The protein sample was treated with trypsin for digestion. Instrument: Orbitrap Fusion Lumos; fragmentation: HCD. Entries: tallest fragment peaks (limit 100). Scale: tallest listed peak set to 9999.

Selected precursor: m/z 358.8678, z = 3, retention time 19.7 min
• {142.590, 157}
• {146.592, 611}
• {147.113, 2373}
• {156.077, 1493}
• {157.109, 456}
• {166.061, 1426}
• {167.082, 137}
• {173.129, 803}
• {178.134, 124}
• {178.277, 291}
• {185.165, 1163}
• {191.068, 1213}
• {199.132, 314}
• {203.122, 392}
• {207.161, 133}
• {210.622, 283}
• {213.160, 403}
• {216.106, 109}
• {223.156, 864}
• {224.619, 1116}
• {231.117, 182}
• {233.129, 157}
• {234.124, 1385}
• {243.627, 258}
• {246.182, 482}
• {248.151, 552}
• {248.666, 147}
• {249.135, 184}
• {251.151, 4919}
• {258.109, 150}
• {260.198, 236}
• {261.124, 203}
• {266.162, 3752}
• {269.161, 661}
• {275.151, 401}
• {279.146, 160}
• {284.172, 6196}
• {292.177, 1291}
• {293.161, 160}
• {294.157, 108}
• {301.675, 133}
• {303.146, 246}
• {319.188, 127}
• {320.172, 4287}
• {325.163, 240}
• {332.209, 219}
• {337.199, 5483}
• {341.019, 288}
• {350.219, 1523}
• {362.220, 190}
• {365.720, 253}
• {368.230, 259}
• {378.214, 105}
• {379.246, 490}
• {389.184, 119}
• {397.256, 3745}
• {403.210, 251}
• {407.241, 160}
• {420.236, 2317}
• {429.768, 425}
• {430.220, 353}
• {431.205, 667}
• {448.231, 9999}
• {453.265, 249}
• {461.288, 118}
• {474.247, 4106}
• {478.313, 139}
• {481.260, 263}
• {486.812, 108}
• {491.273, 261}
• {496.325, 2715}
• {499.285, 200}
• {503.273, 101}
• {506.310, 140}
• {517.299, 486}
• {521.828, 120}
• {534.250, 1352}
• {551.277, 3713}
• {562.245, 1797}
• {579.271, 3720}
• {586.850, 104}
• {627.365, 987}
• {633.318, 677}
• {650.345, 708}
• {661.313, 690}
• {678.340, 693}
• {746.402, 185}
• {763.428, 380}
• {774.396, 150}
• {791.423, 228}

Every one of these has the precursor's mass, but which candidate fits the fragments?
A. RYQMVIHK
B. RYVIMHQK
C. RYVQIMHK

Candidate A: RYQMVIHK.

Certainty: 0.99
Fragment assignments: y1 = 147.113 | y2 = 284.172 | y2^2+ = 142.590 | y3 = 397.256 | y3^2+ = 199.132 | y4 = 496.325 | y4^2+ = 248.666 | y5 = 627.365 | y6^2+ = 378.214 | b2 = 320.172 | b3 = 448.231 | b3^2+ = 224.619 | b4 = 579.271 | b5 = 678.340 | b6 = 791.423 | y2-18 = 266.162 | y3-18 = 379.246 | y4-18 = 478.313 | b2-17 = 303.146 | b3-18 = 430.220 | b3-17 = 431.205 | b3-17^2+ = 216.106 | b4-17 = 562.245 | b5-17 = 661.313 | b6-17 = 774.396 | a2 = 292.177 | a3 = 420.236 | a4 = 551.277 | a5 = 650.345 | a6 = 763.428 | internal-VI-28 = 185.165 | internal-MV-28 = 203.122 | internal-VI = 213.160 | internal-IH-28 = 223.156 | internal-MV = 231.117 | internal-IH = 251.151 | internal-VIH = 350.219 | internal-MVIH = 481.260